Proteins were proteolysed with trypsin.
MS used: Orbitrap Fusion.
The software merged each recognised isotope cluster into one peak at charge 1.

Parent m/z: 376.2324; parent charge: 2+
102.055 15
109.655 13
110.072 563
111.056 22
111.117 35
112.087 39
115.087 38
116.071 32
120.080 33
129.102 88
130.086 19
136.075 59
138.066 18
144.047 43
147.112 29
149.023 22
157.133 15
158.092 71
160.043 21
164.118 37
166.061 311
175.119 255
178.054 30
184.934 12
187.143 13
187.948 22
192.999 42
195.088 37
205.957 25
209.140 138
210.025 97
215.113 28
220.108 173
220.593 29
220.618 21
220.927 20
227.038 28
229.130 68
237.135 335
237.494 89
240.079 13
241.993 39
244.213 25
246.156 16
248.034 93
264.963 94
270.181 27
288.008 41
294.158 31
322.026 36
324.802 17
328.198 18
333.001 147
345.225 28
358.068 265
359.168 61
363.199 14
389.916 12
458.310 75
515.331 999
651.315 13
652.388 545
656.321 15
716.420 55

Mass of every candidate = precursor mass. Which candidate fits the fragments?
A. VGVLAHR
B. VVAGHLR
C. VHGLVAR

VHGLVAR, option C.

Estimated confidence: firm
Explained peaks: {"imm. H": 110.072, "imm. R-NH3": 112.087, "y1-NH3": 158.092, "y1": 175.119, "int(HG)": 195.088, "a2": 209.140, "y2-NH3": 229.130, "b2": 237.135, "y2": 246.156, "int(GLV)": 270.181, "b3": 294.158, "y3-NH3": 328.198, "y3": 345.225, "y4": 458.310, "y5": 515.331, "y6": 652.388}